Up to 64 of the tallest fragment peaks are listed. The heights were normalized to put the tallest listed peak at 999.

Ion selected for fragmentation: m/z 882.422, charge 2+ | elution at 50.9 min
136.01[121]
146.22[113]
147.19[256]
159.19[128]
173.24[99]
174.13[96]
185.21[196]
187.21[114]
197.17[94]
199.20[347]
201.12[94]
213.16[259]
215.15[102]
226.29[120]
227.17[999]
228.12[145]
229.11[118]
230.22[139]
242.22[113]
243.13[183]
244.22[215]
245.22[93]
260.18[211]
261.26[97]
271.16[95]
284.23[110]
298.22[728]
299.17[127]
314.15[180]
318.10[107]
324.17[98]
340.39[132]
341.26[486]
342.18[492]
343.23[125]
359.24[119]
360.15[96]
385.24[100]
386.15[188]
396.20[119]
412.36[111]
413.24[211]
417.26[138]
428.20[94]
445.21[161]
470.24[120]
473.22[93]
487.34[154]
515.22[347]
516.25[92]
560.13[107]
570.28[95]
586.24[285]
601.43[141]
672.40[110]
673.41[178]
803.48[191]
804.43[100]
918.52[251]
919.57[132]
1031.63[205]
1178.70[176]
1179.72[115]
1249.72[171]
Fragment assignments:
| m/z | ion |
|---|---|
| 147.19 | y_1 |
| 260.18 | y_2 |
| 359.24 | y_3 |
| 487.34 | y_4 |
| 601.43 | y_5 |
| 672.40 | y_6 |
| 803.48 | y_7 |
| 918.52 | y_8 |
| 1031.63 | y_9 |
| 1178.70 | y_10 |
| 1249.72 | y_11 |
| 174.13 | b_1 |
| 386.15 | b_3 |
| 515.22 | b_4 |
| 586.24 | b_5 |
| 242.22 | y_2-H2O |
| 341.26 | y_3-H2O |
| 342.18 | y_3-NH3 |
| 271.16 | b_2-H2O |
| 516.25 | b_4 13C |
| 804.43 | y_7 13C |
| 919.57 | y_8 13C |
| 1179.72 | y_10 13C |
ID: (ac)-MDPEAFLDMANQVIK
Estimated confidence: 0.99
PTMs: acetylation on the N-terminus
Calculated monoisotopic mass: 1762.8270 Da
Share of listed intensity explained: 39%
Backbone bonds with an ion: 13 of 14
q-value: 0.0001
Protein match: Trimeric intracellular cation channel type 1B.1 (411732, A0A7M7R829)
Position in protein: 1-15
Protein's organism: Apis mellifera

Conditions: Species sampled: Apis mellifera. Conditions of this sample: material: hemocytes; extract: cell-surface tryptic shaving peptides. Cleavage enzyme: trypsin. Run on Orbitrap Exploris 240, fragmented with HCD. Low-resolution MS/MS; allow 0.5 m/z on fragment masses.